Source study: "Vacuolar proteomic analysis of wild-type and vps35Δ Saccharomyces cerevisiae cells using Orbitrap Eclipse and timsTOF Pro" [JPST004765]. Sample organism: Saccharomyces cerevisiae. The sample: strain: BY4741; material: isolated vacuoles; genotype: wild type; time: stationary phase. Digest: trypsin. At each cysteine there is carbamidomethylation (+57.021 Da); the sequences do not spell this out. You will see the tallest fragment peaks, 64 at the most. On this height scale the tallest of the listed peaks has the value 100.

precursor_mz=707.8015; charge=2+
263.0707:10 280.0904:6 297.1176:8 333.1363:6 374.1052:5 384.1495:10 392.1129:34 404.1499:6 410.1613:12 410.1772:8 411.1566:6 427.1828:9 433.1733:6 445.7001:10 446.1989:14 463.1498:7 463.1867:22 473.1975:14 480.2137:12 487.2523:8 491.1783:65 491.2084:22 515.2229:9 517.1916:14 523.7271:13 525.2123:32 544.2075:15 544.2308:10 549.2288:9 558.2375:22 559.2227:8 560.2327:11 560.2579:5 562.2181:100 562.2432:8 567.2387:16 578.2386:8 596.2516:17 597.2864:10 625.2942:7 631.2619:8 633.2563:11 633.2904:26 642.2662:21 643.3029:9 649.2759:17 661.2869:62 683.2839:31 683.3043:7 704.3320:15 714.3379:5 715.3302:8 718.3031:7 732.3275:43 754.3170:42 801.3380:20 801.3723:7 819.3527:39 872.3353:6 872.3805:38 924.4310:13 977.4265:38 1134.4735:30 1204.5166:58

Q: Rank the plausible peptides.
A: DM(ox)EVAVASASSSASS (prob. 99%)

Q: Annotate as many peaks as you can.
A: 263.07 -> b2 | 333.14 -> y4-H2O | 374.11 -> b3-H2O | 392.11 -> b3 | 427.18 -> b4-CH4SO | 463.19 -> a4 | 491.18 -> b4 | 525.21 -> y6 | 544.21 -> b5-H2O | 562.22 -> b5 | 578.24 -> y7-H2O | 596.25 -> y7 | 597.29 -> b6-CH4SO | 633.29 -> a6 | 661.29 -> b6 | 683.28 -> y8 | 704.33 -> a7 | 732.33 -> b7 | 754.32 -> y9 | 801.34 -> b8-H2O | 819.35 -> b8 | 872.38 -> b9-H2O | 924.43 -> y11 | 977.43 -> b10 | 1204.52 -> b13-H2O

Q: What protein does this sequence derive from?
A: V-type proton ATPase subunit a, vacuolar isoform (VPH1, P32563), residues 826 to 840.

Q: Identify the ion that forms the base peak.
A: The signal at m/z 562.2181 corresponds to b5, namely the first 5 residues (DMEVA), charge 1+.

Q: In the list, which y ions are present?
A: y6, y7, y8, y9 and y11.

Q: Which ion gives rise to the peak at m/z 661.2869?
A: The peak at m/z 661.2869 belongs to b6, i.e. the first 6 residues (DMEVAV), charge 1+.